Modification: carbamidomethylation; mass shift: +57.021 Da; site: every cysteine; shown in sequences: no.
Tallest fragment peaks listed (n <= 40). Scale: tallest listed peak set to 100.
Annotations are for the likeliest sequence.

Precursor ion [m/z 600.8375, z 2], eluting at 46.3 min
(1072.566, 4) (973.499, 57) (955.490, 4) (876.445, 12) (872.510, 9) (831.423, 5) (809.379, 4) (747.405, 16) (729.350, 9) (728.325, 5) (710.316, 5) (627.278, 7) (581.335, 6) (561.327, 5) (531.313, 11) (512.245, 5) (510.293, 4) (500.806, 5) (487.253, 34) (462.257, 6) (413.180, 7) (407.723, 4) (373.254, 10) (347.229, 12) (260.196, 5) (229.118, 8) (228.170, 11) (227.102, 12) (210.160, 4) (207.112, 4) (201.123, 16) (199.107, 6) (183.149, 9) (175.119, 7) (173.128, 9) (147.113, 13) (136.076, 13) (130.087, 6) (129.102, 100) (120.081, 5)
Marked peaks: y1 +K 147.113 | y3 +TV 347.229 | y4 +D 462.257 | y5 +V 561.327 | y6 +W 747.405 | y7 +E 876.445 | y8 +P 973.499 | y8(2+) 487.253 | y9 +V 1072.566 | b2 +KV 228.170 | b8 955.490 | y1-18 129.102 | y1-17 130.087 | b2-18 210.160 | PEW internal 413.180 | PEWVD internal 627.278 | PEWVDT internal 728.325
Peptide candidates: {"KVPEWVDTVK": 0.99}
PTMs: none | Precursor error: +4.5 ppm | Share of listed intensity explained: 64% | Cleavages seen: 9 of 9 | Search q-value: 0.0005 | Protein match: Small ribosomal subunit protein eS19 (RPS19, P39019) | Protein's organism: Homo sapiens

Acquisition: The sample material stems from Homo sapiens. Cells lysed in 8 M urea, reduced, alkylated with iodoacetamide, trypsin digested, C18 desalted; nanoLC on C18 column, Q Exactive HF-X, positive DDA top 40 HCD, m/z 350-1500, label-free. Sample conditions: run type: blank. The protease used was trypsin. The method of fragmentation was HCD.